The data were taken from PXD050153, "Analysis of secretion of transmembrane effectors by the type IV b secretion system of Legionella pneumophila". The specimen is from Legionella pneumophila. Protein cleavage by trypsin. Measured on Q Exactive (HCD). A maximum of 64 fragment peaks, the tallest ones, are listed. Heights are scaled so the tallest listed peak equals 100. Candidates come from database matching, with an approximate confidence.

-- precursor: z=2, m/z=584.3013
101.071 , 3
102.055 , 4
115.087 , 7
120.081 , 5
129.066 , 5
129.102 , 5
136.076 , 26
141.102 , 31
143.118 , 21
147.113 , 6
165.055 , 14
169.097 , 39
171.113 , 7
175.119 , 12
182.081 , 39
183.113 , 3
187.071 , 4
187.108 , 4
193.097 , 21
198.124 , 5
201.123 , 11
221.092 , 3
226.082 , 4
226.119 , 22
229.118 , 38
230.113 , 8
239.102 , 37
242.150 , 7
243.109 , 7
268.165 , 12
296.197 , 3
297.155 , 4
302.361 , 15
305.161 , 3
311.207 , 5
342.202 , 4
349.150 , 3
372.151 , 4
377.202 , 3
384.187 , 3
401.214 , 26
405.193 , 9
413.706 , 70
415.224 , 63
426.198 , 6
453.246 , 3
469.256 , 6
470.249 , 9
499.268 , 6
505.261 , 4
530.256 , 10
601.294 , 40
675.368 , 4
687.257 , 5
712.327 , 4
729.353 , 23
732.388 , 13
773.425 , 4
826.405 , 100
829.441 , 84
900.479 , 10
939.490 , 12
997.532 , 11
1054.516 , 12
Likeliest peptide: IDLPQAEPER
Match confidence: fairly confident, 90%
Mods: none; Chemical formula: C50H82N14O18; Calculated mass: 1166.5932 Da; Mass error: -4.4 ppm; Share of listed intensity explained: 40%; Backbone bonds with an ion: 8 of 9; Protein: Elongation factor 4 (lepA, Q5ZUD2); Observed mass: 1166.588 Da; Stretches of unproven order: P8-E9
Peak assignments: Imm-Q 101.071, Imm-E 102.055, y1 175.119, a2 201.123, b2 229.118, internal-PQA 297.155, b3 342.202, y3-17 384.187, y3 401.214, y7-17^2+ 405.193, y7^2+ 413.706, internal-PQAE 426.198, y8^2+ 470.249, y4 530.256, y5 601.294, y6-17 712.327, y6 729.353, y7 826.405, y8 939.490, y9 1054.516